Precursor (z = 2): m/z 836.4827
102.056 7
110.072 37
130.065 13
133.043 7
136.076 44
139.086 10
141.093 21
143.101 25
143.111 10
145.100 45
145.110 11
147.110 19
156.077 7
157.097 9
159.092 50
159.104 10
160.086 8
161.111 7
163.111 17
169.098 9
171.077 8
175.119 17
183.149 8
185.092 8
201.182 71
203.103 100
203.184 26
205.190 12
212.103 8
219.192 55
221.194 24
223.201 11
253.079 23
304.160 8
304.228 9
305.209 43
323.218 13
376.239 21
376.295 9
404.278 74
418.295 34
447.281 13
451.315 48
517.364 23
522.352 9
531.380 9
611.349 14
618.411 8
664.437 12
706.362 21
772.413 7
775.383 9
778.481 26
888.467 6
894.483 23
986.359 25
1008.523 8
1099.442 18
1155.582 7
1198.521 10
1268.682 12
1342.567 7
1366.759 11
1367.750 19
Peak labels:
ion	m/z
y1	451.315
y2	611.349
y4	894.483
y5	1008.523
y6	1155.582
y7	1268.682
b1	404.278
b2	517.364
b3	664.437
b4	778.481
immonium C(cam)	133.043
immonium W	159.092
Peptide: (itraq8)-VLFNPWC(cam)K(itraq8), firm
Modifications: an iTRAQ 8-plex tag on the N-terminus, carbamidomethylation on C7 and an iTRAQ 8-plex tag on K8
Matched intensity: 24%
Source protein: Putative hemocyte protein-glutamine gamma-glutamyltransferase (C7M84_020447, A0A3R7PCW4)
Residues: 226-233
Species: Penaeus vannamei
Precursor neutral mass: 1670.951 Da

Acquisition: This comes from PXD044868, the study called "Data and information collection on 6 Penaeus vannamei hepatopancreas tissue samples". The sample was obtained from Penaeus vannamei. Recorded for this sample: material: hepatopancreas; treatment: white spot syndrome virus infection; time: 12 h post infection. The proteins underwent trypsin digestion. The instrument in this experiment was Q Exactive HF.